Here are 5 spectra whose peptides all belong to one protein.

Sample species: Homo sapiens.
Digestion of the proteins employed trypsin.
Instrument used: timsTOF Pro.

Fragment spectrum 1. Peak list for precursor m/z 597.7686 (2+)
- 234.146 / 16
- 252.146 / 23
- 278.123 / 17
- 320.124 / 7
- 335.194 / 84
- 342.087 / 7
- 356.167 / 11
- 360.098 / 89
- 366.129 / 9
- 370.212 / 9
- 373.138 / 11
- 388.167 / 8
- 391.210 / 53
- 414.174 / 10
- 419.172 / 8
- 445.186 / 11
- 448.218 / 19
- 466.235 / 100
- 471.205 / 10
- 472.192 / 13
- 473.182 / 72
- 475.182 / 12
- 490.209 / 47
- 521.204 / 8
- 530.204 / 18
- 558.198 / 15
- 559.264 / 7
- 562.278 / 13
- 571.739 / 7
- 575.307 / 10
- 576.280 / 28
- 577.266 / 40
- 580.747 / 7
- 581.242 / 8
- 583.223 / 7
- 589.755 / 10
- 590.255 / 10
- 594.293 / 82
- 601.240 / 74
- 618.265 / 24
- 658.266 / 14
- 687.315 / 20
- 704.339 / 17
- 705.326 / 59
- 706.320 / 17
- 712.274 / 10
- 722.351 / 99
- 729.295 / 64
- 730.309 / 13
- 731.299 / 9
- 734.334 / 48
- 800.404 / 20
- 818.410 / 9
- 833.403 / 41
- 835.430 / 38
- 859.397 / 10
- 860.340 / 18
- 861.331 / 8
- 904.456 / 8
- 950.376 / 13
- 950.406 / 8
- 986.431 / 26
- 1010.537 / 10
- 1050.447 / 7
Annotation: 234.146 is y2 +SK | 335.194 is y3 +T | 466.235 is y4 +M | 594.293 is y5 +Q | 722.351 is y6 +Q | 835.430 is y7 +I | 986.431 is y8 +C(triox) | 360.098 is b3 +AHC(triox) | 473.182 is b4 +I | 601.240 is b5 +Q | 729.295 is b6 +Q | 860.340 is b7 +M | 576.280 is y5-H2O | 577.266 is y5-NH3 | 704.339 is y6-H2O | 705.326 is y6-NH3 | 818.410 is y7-NH3 | 342.087 is b3-H2O | 712.274 is b6-NH3 | 472.192 is b8-H2O(2+) | 445.186 is a4 | 388.167 is internal QQM | 521.204 is internal C(triox)IQQ | 530.204 is internal HC(triox)IQ
Possible peptides: {"AHC(triox)IQQMTSK": "fairly confident, 90%"}

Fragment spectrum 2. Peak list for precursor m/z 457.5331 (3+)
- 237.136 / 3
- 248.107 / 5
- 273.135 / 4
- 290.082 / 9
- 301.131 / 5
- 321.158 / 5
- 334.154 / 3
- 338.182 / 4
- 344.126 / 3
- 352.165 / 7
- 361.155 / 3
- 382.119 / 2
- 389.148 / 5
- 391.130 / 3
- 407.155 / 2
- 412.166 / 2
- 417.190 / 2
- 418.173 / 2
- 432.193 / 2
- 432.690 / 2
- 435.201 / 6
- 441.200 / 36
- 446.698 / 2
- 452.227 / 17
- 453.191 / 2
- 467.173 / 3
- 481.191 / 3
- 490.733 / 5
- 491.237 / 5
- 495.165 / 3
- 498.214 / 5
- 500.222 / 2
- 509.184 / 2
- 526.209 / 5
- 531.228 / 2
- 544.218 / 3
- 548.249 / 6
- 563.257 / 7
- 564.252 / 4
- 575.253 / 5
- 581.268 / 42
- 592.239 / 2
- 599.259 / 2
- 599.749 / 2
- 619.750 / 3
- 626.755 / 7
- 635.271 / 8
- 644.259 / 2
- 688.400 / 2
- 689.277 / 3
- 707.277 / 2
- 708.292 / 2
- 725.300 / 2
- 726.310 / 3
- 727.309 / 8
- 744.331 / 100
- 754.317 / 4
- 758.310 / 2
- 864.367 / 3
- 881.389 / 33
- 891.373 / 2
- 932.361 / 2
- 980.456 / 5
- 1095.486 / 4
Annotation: 338.182 is y2 +YR | 452.227 is y3 +N | 581.268 is y4 +E | 744.331 is y5 +Y | 881.389 is y6 +H | 441.200 is y6(2+) | 980.456 is y7 +V | 490.733 is y7(2+) | 1095.486 is y8 +D | 548.249 is y8(2+) | 635.271 is y9(2+) +C(pam) | 391.130 is b3 +TC(pam)D | 321.158 is y2-NH3 | 435.201 is y3-NH3 | 563.257 is y4-H2O | 727.309 is y5-NH3 | 864.367 is y6-NH3 | 432.193 is y6-H2O(2+) | 432.690 is y6-NH3(2+) | 626.755 is y9-NH3(2+) | 248.107 is a2 | 237.136 is internal VH | 273.135 is internal HY-CO | 290.082 is internal C(pam)D | 301.131 is internal HY | 389.148 is internal C(pam)DV | 407.155 is internal YEN | 526.209 is internal C(pam)DVH | 544.218 is internal HYEN | 491.237 is y7(2+) isotope
Possible peptides: {"TC(pam)DVHYENYR": "confident, 99%"}

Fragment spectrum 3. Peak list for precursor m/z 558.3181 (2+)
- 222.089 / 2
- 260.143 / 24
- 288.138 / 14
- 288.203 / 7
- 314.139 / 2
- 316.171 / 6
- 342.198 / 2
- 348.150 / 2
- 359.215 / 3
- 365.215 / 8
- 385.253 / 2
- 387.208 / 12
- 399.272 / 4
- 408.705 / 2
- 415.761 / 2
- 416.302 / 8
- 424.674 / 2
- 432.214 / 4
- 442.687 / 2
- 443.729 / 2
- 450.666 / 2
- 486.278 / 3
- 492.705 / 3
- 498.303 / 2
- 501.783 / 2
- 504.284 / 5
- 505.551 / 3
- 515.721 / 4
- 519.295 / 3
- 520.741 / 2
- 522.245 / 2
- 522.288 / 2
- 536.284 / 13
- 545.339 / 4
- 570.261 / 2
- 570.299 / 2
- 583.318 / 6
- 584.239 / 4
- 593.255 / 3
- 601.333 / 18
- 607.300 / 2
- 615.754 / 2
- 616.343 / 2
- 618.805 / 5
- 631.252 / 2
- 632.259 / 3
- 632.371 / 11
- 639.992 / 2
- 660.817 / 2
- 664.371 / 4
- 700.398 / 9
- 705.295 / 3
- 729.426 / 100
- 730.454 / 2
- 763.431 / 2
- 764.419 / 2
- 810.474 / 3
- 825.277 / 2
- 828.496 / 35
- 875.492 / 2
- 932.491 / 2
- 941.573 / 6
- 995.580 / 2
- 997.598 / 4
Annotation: 416.302 is y3 +IRK | 545.339 is y4 +E | 632.371 is y5 +S | 729.426 is y6 +P | 365.215 is y6(2+) | 828.496 is y7 +V | 941.573 is y8 +L | 288.138 is b2 +C(pam)L | 387.208 is b3 +V | 399.272 is y3-NH3 | 810.474 is y7-H2O | 260.143 is a2 | 359.215 is a3 | 583.318 is internal PSEIR
Possible peptides: {"C(pam)LVPSEIRK": "confident, 99%"}

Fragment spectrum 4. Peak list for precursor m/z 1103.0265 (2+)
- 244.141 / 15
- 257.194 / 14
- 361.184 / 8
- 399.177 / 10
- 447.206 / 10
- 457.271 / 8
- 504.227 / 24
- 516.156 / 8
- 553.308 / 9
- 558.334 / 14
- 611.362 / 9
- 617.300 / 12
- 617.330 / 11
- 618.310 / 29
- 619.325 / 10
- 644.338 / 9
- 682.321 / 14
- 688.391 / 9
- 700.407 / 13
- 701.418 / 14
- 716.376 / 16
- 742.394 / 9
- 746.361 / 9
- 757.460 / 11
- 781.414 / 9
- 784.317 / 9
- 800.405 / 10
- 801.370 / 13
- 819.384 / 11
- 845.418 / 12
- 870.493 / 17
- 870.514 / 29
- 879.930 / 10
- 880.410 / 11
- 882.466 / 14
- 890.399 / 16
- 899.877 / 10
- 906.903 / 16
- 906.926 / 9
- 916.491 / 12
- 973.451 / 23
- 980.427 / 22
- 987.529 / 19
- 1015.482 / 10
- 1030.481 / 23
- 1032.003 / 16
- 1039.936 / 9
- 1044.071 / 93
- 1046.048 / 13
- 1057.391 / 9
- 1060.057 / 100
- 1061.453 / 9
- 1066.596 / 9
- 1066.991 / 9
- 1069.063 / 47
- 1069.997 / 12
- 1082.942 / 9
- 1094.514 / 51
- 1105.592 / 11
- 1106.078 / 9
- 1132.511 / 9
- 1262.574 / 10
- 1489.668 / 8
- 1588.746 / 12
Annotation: 682.321 is y5 | 819.384 is y6 +H | 1132.511 is y9 +NQA | 1489.668 is y12 +EVE | 1588.746 is y13 +V | 879.930 is y15(2+) +GI | 447.206 is b3 +YPW | 504.227 is b4 +G | 617.300 is b5 +I | 716.376 is b6 +V | 845.418 is b7 +E | 906.903 is b15(2+) | 980.427 is b16(2+) +F | 801.370 is y6-H2O | 1094.514 is prec-NH3(2+) | 553.308 is internal PWGIV
Possible peptides: {"YPWGIVEVENQAHC(pam)DFVK": "confident, 99%"}

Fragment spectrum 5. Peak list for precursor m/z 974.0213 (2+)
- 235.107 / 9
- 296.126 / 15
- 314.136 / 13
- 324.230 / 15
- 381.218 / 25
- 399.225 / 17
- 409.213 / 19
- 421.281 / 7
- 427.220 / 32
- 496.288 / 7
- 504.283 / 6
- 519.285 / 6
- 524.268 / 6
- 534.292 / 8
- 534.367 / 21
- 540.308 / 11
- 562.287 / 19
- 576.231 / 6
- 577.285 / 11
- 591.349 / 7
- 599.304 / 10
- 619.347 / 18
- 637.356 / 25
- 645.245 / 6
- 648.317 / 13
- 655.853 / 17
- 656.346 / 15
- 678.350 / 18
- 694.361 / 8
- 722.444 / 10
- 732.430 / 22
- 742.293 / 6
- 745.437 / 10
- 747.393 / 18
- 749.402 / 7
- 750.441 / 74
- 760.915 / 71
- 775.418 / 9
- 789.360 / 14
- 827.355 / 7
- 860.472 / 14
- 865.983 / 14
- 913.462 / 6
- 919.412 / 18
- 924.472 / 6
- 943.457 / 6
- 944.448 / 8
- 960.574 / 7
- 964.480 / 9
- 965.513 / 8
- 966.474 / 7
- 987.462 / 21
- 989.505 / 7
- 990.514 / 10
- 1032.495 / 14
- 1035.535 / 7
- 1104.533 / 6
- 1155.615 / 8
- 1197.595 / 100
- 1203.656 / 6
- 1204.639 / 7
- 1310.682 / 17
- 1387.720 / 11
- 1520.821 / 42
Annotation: 577.285 is y5 | 789.360 is y7 +PD | 987.462 is y9 +PT | 1197.595 is y11 +PL | 599.304 is y11(2+) | 1310.682 is y12 +L | 655.853 is y12(2+) | 1520.821 is y14 +PI | 760.915 is y14(2+) | 865.983 is y16(2+) +PI | 314.136 is b3 +ESP | 427.220 is b4 +I | 524.268 is b5 +P | 637.356 is b6 +I | 750.441 is b7 +L | 960.574 is b9 +PL | 296.126 is b3-H2O | 409.213 is b4-H2O | 619.347 is b6-H2O | 732.430 is b7-H2O | 399.225 is a4 | 722.444 is a7 | 965.513 is prec-NH3(2+) | 324.230 is internal IPI | 421.281 is internal PIPI | 534.367 is internal PIPIL
Possible peptides: {"ESPIPILPLPTPDAETEK": "confident, 99%"}

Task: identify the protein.
Septin-5 (SEPTIN5, Q99719).

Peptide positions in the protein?
CLVPSEIRK (193-201), YPWGIVEVENQAHCDFVK (265-282), TCDVHYENYR (299-308), AHCIQQMTSK (309-318), ESPIPILPLPTPDAETEK (326-343).

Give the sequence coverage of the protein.
Out of 369 residues, 65; that is 18%.